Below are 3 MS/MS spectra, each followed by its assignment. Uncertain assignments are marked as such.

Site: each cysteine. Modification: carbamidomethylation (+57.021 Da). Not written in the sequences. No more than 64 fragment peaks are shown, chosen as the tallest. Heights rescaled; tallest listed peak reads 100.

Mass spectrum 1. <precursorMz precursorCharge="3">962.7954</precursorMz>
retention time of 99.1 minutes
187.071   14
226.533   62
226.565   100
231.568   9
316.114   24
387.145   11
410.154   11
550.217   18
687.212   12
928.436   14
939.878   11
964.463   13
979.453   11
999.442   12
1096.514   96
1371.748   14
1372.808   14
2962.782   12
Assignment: DAEAYLGEEITDAVITVPAYFEDAQR - 60%
Assigned peaks:
187.071   14 <b2>
226.533   62 <unknown>
226.565   100 <unknown>
231.568   9 <unknown>
316.114   24 <b3>
387.145   11 <b4>
410.154   11 <unknown>
550.217   18 <b5>
687.212   12 <unknown>
928.436   14 <unknown>
939.878   11 <unknown>
964.463   13 <unknown>
979.453   11 <unknown>
999.442   12 <y8>
1096.514   96 <y9>
1371.748   14 <unknown>
1372.808   14 <unknown>
2962.782   12 <unknown>

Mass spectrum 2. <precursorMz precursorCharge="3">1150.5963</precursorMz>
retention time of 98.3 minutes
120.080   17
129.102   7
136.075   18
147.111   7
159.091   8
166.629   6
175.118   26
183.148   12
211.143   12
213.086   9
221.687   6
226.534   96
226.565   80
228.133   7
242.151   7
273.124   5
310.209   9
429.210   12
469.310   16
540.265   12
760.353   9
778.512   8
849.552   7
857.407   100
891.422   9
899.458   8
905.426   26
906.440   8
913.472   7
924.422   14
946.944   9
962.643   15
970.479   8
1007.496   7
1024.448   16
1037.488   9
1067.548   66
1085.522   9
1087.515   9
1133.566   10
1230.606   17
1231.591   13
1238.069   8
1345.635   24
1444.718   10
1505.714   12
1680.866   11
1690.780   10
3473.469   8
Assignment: KLNIPVIAILDTNCDPDLVDYPIPGNDDAIR - 90%
PTMs: only the fixed ones | Elemental formula: C152H245N39O50S | Calculated mass: 3448.7548 Da | Error: +3.5 ppm | Explained intensity: 49% | Cleavages seen: 13 of 30 | Order not shown by the fragments: K1-I4, P5-I7, L10-D15, P16-L18, G25-I30
Assigned peaks:
120.080   17 <unknown>
129.102   7 <unknown>
136.075   18 <Y immonium>
147.111   7 <unknown>
159.091   8 <unknown>
166.629   6 <unknown>
175.118   26 <y1>
183.148   12 <internal IP-CO>
211.143   12 <internal IP>
213.086   9 <internal DP>
221.687   6 <unknown>
226.534   96 <unknown>
226.565   80 <unknown>
228.133   7 <internal LN>
242.151   7 <unknown>
273.124   5 <unknown>
310.209   9 <internal IPV>
429.210   12 <y8++>
469.310   16 <b4>
540.265   12 <internal PDLVD>
760.353   9 <y7>
778.512   8 <b7>
849.552   7 <b8>
857.407   100 <y8>
891.422   9 <unknown>
899.458   8 <unknown>
905.426   26 <unknown>
906.440   8 <unknown>
913.472   7 <unknown>
924.422   14 <unknown>
946.944   9 <unknown>
962.643   15 <b9>
970.479   8 <y9>
1007.496   7 <unknown>
1024.448   16 <unknown>
1037.488   9 <unknown>
1067.548   66 <y10>
1085.522   9 <unknown>
1087.515   9 <unknown>
1133.566   10 <unknown>
1230.606   17 <y11>
1231.591   13 <unknown>
1238.069   8 <unknown>
1345.635   24 <y12>
1444.718   10 <y13>
1505.714   12 <unknown>
1680.866   11 <b15>
1690.780   10 <unknown>
3473.469   8 <unknown>

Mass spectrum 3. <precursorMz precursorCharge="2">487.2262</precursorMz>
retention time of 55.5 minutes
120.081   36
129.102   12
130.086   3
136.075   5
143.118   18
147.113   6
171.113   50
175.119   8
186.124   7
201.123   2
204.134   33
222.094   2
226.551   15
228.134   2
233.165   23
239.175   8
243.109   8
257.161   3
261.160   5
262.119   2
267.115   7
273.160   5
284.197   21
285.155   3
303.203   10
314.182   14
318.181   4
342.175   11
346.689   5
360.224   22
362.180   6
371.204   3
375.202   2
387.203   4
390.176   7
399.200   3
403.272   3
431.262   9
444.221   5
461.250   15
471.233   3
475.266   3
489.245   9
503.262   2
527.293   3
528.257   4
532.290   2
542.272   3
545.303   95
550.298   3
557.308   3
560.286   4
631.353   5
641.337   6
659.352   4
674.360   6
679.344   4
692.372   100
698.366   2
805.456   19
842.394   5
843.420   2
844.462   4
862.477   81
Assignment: GGAGQGGGGGGGGK - 90%
PTMs: none | Elemental formula: C36H60N16O16 | Calculated mass: 972.4373 Da | Error: +0.5 ppm | Explained intensity: 12% | Cleavages seen: 7 of 13 | Order not shown by the fragments: G1-G4, Q5-G7
Assigned peaks:
120.081   36 <unknown>
129.102   12 <y1-H2O>
130.086   3 <y1-NH3>
136.075   5 <unknown>
143.118   18 <unknown>
147.113   6 <y1>
171.113   50 <unknown>
175.119   8 <unknown>
186.124   7 <y2-H2O>
201.123   2 <unknown>
204.134   33 <y2>
222.094   2 <unknown>
226.551   15 <unknown>
228.134   2 <unknown>
233.165   23 <unknown>
239.175   8 <unknown>
243.109   8 <b4>
257.161   3 <unknown>
261.160   5 <y3>
262.119   2 <unknown>
267.115   7 <unknown>
273.160   5 <unknown>
284.197   21 <unknown>
285.155   3 <unknown>
303.203   10 <unknown>
314.182   14 <unknown>
318.181   4 <y4>
342.175   11 <unknown>
346.689   5 <unknown>
360.224   22 <unknown>
362.180   6 <unknown>
371.204   3 <unknown>
375.202   2 <y5>
387.203   4 <unknown>
390.176   7 <unknown>
399.200   3 <unknown>
403.272   3 <unknown>
431.262   9 <unknown>
444.221   5 <unknown>
461.250   15 <unknown>
471.233   3 <unknown>
475.266   3 <unknown>
489.245   9 <y7>
503.262   2 <unknown>
527.293   3 <unknown>
528.257   4 <unknown>
532.290   2 <unknown>
542.272   3 <unknown>
545.303   95 <unknown>
550.298   3 <unknown>
557.308   3 <unknown>
560.286   4 <unknown>
631.353   5 <unknown>
641.337   6 <unknown>
659.352   4 <unknown>
674.360   6 <unknown>
679.344   4 <unknown>
692.372   100 <unknown>
698.366   2 <unknown>
805.456   19 <unknown>
842.394   5 <y12-NH3>
843.420   2 <unknown>
844.462   4 <unknown>
862.477   81 <unknown>

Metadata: Proteins were cut into peptides with trypsin. Instrument used: Orbitrap Exploris 480. Fragmentation used: HCD.